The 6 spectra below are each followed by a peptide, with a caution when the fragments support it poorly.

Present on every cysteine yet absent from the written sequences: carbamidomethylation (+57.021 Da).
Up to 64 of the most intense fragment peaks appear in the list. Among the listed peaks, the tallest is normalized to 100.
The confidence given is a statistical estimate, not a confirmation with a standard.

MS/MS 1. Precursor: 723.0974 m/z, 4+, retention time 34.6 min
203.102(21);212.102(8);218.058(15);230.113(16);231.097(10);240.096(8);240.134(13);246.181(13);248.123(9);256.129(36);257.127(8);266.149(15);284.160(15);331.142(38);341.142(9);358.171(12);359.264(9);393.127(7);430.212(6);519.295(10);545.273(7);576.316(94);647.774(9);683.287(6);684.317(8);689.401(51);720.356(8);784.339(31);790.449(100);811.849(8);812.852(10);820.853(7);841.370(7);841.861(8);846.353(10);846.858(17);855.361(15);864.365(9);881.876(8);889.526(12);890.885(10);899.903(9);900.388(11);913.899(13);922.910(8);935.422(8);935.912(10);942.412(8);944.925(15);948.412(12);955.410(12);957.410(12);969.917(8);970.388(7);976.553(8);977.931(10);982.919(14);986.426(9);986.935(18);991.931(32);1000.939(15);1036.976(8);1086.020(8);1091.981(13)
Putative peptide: TTAPSVYPLAPVCGDTTGSSVTLGCLVK, carrying a calcium ion in place of two protons (+37.947 Da) at an undetermined site (possible)
What each peak is:
203.102	b2
218.058	CG internal
246.181	y2
256.129	b3-H2O
266.149	PSV-H2O internal
284.160	PSV internal
331.142	LGC internal
359.264	y3
430.212	GCLV internal
519.295	y4
576.316	y5
689.401	y6
720.356	b7
790.449	y7
846.858	y16++
935.912	y18-H2O++
944.925	y18++
976.553	y9
1036.976	y20++

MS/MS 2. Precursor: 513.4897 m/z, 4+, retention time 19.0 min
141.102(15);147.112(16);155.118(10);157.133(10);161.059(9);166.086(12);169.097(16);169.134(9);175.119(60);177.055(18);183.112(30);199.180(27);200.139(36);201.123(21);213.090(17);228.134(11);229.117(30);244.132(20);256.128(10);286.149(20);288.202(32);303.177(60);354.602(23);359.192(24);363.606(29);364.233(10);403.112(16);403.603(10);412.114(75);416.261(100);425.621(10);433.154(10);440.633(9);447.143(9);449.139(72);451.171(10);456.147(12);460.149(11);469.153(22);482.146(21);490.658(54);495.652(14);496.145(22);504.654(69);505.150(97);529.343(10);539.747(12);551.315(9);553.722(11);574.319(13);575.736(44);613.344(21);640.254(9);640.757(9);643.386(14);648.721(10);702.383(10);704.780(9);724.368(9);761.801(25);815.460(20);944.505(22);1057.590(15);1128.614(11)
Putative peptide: LIHGTSTSAEDEENIIQR, carrying a calcium ion in place of two protons (+37.947 Da) at an undetermined site (possible)
What each peak is:
175.119	y1
199.180	a2
286.149	y2-NH3
303.177	y2
364.233	b3
416.261	y3
529.343	y4
575.736	b11++
640.254	b12++
640.757	b12++ iso1
643.386	y5
704.780	b13++
761.801	b14++

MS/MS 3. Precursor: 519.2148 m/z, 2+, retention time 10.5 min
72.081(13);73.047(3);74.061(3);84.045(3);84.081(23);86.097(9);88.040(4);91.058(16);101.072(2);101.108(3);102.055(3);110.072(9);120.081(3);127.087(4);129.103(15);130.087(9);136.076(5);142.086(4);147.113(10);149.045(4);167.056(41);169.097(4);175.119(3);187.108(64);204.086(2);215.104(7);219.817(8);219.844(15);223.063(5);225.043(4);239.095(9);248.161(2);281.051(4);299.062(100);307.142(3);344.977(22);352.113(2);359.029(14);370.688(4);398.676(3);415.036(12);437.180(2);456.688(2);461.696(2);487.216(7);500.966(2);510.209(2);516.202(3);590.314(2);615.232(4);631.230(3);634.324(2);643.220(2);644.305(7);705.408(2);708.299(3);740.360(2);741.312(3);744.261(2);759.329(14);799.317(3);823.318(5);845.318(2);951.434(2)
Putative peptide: DVDGAYM[+15.9949]TK with a sodium ion in place of a proton (+21.982 Da) (unlocalised) (possible)
What each peak is:
72.081	immonium V
74.061	immonium T
84.081	immonium K-NH3
88.040	a1
101.108	immonium K
129.103	y1-H2O
130.087	y1-NH3
136.076	immonium Y
147.113	y1
187.108	a2
215.104	b2
248.161	y2
352.113	b3
461.696	y8++
487.216	prec-CH4SO++
510.209	prec-H2O++
759.329	y7-CH4SO
823.318	y7

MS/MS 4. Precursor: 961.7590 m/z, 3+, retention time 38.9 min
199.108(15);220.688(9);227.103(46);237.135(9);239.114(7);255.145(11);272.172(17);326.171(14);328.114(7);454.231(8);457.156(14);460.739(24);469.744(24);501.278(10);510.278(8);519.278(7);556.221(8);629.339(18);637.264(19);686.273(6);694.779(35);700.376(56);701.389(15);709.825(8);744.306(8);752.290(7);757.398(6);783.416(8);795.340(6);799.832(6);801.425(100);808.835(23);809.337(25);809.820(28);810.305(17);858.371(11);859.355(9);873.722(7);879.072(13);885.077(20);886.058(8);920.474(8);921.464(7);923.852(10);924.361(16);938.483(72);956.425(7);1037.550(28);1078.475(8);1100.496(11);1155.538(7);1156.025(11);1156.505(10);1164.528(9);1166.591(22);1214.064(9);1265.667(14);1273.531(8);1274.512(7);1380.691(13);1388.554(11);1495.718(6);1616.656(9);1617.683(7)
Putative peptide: none found

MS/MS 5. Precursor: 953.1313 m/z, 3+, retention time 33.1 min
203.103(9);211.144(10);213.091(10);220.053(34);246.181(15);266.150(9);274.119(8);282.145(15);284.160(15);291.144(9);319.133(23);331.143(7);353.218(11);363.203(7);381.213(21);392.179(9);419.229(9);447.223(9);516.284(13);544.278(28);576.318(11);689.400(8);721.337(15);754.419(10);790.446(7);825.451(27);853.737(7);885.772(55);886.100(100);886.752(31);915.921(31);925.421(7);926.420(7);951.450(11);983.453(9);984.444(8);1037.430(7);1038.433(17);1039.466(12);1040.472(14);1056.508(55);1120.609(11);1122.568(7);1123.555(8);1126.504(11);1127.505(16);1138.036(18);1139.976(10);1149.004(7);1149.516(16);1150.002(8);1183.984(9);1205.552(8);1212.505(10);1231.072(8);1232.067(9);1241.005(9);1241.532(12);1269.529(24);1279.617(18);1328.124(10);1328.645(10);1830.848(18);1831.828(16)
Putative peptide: TTPPSVYPLAPGCGDTTGSSVTLGCLVK with a sodium ion in place of a proton (+21.982 Da); the site is not settled (possible)
What each peak is:
203.103	b2
246.181	y2
266.150	PSV-H2O internal
282.145	b3-H2O
284.160	PSV internal
331.143	LGC internal
381.213	PPSV internal
447.223	PSVY internal
544.278	PPSVY internal
576.318	y5
689.400	y6
790.446	y7
915.921	y18++
951.450	y19++
1056.508	y21++
1120.609	y11
1138.036	y22++
1279.617	y25++
1328.124	y26++
1830.848	y18

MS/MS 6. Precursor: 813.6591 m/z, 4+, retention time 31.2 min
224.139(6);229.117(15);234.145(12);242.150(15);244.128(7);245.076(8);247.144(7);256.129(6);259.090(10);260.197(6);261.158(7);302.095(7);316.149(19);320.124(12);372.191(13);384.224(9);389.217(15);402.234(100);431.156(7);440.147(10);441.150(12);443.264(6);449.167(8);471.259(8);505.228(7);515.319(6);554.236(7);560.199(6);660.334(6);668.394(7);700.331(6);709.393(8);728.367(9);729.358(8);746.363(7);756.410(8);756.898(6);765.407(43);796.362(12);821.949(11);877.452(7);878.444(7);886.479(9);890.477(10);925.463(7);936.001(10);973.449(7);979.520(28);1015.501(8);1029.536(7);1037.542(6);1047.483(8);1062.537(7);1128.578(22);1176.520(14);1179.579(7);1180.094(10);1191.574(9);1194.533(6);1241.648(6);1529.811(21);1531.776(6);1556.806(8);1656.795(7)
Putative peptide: QLFVEEFGDEVSVEIPIKEHTDGHIPASK isolated at M+1 (confident)
What each peak is:
224.139	b2-H2O
229.117	VE internal
234.145	y2
242.150	b2
245.076	DE internal
247.144	FV internal
256.129	PAS internal
259.090	EE internal
261.158	LF internal
316.149	EVS internal
320.124	FGD internal
372.191	b3-NH3
384.224	y4-H2O
389.217	b3
402.234	y4
449.167	EFGD internal
471.259	b4-NH3
505.228	FVEE internal
515.319	y5
660.334	y12++
709.393	y7
728.367	b6-H2O
729.358	b6-NH3
746.363	b6
756.410	y14-H2O++
756.898	y14-NH3++
765.407	y14++
821.949	y15++
877.452	y16-H2O++
886.479	y16++
925.463	y9
936.001	y17++
979.520	y18++
1047.483	b9-H2O
1062.537	y10
1176.520	b10-H2O
1179.579	y22++
1191.574	y11
1194.533	b10
1529.811	y14

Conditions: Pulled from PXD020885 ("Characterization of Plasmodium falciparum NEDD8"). The sample comes from Saccharomyces cerevisiae. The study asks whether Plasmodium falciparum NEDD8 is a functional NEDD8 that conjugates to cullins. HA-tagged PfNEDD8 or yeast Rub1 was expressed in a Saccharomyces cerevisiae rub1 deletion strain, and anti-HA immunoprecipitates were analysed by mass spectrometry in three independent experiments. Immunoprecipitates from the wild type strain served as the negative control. Experimental condition: strain: BY4741; material: anti-HA immunoprecipitate of cell lysate; genotype: rub1 deletion expressing HA-tagged yeast Rub1; treatment: anti-HA immunoprecipitation; medium: YPD; extract: in-gel tryptic digest. The enzyme used for digestion was trypsin. Acquisition: HCD on Q Exactive HF.